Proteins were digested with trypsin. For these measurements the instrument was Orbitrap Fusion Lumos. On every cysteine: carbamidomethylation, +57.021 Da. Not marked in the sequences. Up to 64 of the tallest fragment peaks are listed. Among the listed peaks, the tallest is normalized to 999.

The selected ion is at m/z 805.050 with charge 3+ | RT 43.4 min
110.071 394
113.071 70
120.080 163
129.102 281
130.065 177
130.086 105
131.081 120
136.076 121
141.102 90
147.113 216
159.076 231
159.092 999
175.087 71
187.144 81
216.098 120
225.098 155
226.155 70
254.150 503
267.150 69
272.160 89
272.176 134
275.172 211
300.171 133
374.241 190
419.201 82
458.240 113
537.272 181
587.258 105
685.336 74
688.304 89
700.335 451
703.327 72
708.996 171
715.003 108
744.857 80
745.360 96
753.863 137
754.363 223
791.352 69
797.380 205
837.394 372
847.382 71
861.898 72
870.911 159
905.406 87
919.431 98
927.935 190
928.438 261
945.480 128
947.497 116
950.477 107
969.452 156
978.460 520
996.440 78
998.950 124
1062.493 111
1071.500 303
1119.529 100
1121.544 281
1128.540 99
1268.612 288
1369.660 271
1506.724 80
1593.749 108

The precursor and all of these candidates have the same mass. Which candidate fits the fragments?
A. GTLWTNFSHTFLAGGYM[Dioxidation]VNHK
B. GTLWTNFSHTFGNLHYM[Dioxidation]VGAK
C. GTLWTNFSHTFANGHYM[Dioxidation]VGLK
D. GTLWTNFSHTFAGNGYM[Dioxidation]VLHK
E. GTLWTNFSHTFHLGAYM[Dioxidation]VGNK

The peptide is GTLWTNFSHTFGNLHYM[Dioxidation]VGAK (B). Matched b and y ions per candidate: 16 for A, 23 for B, 16 for C, 16 for D and 18 for E.

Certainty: 0.90
Ions assigned: 110.071 = imm H, 120.080 = imm F, 129.102 = y1-H2O+, 130.086 = y1-NH3+, 131.081 = a2+, 136.076 = imm Y, 147.113 = y1+, 159.076 = b2+, 159.092 = imm W, 216.098 = internal-TN, 225.098 = internal-SH, 254.150 = b3-H2O+, 272.160 = b3+, 272.176 = internal-LW-CO, 275.172 = y3+, 300.171 = internal-LW, 374.241 = y4+, 419.201 = y7++, 458.240 = b4+, 537.272 = y5+, 685.336 = y12++, 700.335 = y6+, 744.857 = y13-H2O++, 745.360 = y13-H2O++ M+1, 753.863 = y13++, 754.363 = y13++ M+1, 797.380 = y14++, 837.394 = y7+, 870.911 = y15++, 927.935 = y16++, 928.438 = y16++ M+1, 950.477 = y8+, 969.452 = y17-H2O++, 978.460 = y17++, 1062.493 = y18-H2O++, 1071.500 = y18++, 1119.529 = y19-NH3++, 1121.544 = y10+, 1268.612 = y11+, 1369.660 = y12+, 1506.724 = y13+, 1593.749 = y14+